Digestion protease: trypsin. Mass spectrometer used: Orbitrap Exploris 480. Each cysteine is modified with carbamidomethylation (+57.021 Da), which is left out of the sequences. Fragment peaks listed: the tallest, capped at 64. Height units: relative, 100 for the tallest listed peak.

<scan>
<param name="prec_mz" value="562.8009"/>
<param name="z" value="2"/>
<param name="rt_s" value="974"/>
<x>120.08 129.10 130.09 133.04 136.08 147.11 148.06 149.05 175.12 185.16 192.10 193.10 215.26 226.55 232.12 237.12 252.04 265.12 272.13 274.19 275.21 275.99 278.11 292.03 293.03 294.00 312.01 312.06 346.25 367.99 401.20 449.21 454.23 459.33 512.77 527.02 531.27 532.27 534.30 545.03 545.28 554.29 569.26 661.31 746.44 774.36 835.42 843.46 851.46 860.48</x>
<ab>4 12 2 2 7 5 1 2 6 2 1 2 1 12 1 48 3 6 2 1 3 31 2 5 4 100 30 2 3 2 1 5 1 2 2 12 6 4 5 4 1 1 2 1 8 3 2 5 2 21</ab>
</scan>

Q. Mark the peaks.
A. y1-18 129.10, y1-17 130.09, Imm-Y 136.08, y1 147.11, a2 237.12, b2 265.12, y2 275.21, y3 346.25, int(GTEL) 401.20, y4 459.33, precursor-17(2+) 554.29, y7 746.44, y8-17 843.46, y8 860.48

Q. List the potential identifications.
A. TYNGTELAKK
How sure: 0.99

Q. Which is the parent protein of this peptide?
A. CBM20 domain-containing protein (Ferpe_1782, H9UE92), residues 335 to 344.

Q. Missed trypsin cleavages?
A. Uncut after K9; total 1.